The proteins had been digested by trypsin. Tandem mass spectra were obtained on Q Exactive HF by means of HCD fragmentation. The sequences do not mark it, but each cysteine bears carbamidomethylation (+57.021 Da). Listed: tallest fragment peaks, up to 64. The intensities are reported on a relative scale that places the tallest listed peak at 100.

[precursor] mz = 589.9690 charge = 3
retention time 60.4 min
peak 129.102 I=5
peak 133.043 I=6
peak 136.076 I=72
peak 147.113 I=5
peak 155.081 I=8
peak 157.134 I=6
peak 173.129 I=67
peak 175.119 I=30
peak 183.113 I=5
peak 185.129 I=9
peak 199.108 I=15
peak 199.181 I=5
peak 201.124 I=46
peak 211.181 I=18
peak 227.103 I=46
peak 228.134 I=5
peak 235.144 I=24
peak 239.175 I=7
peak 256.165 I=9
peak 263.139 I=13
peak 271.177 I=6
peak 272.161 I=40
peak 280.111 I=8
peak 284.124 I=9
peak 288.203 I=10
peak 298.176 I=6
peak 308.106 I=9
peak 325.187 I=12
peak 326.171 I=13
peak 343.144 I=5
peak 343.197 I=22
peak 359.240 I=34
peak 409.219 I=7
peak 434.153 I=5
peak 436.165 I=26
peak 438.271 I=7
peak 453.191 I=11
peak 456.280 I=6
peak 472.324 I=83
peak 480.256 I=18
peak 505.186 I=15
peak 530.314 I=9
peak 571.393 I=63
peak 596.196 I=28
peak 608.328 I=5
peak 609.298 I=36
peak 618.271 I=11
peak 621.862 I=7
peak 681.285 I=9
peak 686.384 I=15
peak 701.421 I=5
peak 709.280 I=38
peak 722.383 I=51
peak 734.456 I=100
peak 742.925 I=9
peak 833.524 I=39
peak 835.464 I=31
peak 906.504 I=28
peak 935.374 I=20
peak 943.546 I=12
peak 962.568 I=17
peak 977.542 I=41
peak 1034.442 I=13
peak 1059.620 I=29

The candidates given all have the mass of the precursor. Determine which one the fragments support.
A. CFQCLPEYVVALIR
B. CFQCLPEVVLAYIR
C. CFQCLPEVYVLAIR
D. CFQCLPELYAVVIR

Candidate C: CFQCLPEVYVLAIR. Per candidate, the matched b and y ions number 13 for A, 13 for B, 16 for C and 11 for D.

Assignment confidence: very high
Matched peaks: 133.043 = a1 | 136.076 = immonium Y | 157.134 = internal-LA-CO | 175.119 = y1 | 185.129 = internal-LA | 199.108 = internal-PE-CO | 227.103 = internal-PE | 235.144 = internal-VY-CO | 263.139 = internal-VY | 271.177 = y2-NH3 | 280.111 = a2 | 288.203 = y2 | 308.106 = b2 | 326.171 = internal-PEV | 359.240 = y3 | 436.165 = b3 | 472.324 = y4 | 530.314 = y9++ | 571.393 = y5 | 596.196 = b4 | 681.285 = a5 | 709.280 = b5 | 722.383 = y12-NH3++ | 734.456 = y6 | 833.524 = y7 | 935.374 = b7 | 962.568 = y8 | 1034.442 = b8 | 1059.620 = y9
Another precursor seems to contribute: SLAALLEASFR [z=2] - 201.124 = b2 | 272.161 = b3 | 343.197 = b4 | 409.219 = y3 | 456.280 = b5 | 480.256 = y4 | 609.298 = y5 | 835.464 = y7 | 906.504 = y8 | 977.542 = y9